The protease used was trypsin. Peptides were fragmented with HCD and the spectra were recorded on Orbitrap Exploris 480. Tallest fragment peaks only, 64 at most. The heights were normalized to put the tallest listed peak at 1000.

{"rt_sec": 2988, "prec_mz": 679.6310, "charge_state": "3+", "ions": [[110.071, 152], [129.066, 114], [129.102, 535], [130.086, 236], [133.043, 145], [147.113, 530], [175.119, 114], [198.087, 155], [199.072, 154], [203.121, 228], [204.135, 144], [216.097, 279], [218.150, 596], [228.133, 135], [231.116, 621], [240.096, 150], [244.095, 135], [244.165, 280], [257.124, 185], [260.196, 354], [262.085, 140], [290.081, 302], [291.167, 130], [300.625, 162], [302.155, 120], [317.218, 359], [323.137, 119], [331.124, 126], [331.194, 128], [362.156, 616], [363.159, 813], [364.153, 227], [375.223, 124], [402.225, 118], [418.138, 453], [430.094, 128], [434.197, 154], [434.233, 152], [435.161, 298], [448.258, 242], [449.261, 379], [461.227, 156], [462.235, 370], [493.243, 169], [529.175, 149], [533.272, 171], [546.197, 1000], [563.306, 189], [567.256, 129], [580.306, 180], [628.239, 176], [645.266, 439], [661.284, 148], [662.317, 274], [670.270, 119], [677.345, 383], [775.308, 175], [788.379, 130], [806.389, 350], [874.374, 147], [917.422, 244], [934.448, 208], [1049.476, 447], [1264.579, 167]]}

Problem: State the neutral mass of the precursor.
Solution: Taking the proton mass 1.00728 off the m/z and then multiplying by 3 gives 2035.871 Da.

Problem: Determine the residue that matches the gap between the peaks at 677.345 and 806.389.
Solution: It works out to 129.044, which fits glutamate (E) (residue mass 129.043).

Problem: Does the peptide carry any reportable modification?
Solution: Yes; carbamidomethylation on C1.

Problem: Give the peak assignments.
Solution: 147.11: y1 +K | 260.20: y2 +L | 375.22: y3 +D | 563.31: y5 +TS | 677.35: y6 +N | 806.39: y7 +E | 934.45: y8 +Q | 1049.48: y9 +D | 290.08: b2 +C[Carbamidomethyl]E | 418.14: b3 +Q | 546.20: b4 +Q | 645.27: b5 +V | 129.10: y1-H2O | 130.09: y1-NH3 | 788.38: y7-H2O | 917.42: y8-NH3 | 529.18: b4-NH3 | 628.24: b5-NH3 | 133.04: a1 | 262.09: a2 | 331.12: internal SQD

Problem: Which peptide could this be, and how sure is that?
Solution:
1) C[Carbamidomethyl]EQQVQSQDQENTSDLK (confident)

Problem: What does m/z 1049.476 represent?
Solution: The peak at m/z 1049.476 is y9: the last 9 residues (DQENTSDLK), charge 1+.

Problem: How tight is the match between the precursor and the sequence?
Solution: Using the theoretical m/z of 679.6324, one obtains an error of -2.0 ppm.

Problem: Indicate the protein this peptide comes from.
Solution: Leucine-rich repeat flightless-interacting protein 1 (Lrrfip1, Q3UZ39), residues 311 to 327.

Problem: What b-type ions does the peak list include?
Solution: b2, b3, b4 and b5.